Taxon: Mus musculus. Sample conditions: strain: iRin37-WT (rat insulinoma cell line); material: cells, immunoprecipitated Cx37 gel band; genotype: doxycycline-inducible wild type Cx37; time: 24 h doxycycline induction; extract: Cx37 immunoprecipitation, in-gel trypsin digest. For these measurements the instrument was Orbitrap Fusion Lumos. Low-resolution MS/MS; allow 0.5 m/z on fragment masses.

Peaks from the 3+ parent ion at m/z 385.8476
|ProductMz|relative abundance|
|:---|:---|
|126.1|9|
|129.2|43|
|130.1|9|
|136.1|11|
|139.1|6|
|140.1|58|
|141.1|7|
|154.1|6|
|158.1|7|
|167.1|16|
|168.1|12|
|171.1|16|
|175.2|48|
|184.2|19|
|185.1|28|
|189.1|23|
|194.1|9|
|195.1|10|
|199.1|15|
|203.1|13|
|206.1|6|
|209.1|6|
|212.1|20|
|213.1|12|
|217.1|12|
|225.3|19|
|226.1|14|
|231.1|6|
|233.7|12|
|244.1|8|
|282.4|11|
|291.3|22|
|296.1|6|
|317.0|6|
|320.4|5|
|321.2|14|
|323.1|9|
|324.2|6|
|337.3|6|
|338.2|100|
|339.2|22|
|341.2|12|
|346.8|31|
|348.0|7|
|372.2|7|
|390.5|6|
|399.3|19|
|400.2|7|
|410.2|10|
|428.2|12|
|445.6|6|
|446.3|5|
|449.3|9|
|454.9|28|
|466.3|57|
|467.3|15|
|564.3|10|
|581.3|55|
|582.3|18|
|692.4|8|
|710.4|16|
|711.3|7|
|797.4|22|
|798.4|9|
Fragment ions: 129.2 = y1-H2O, 154.1 = a1, 231.1 = y2-NH3, 233.7 = b5-H3PO4^2+, 338.2 = b3, 346.8 = b6^2+, 454.9 = b8^2+, 466.3 = b5-H3PO4, 564.3 = b5
Peptide call: T(+79.97)VGEPESKTK (very likely)
Theoretical neutral mass: 1154.5220 Da
Organism: Mus musculus
Order taken from the database: T1-G3, E4-P5, S7-K8, T9-K10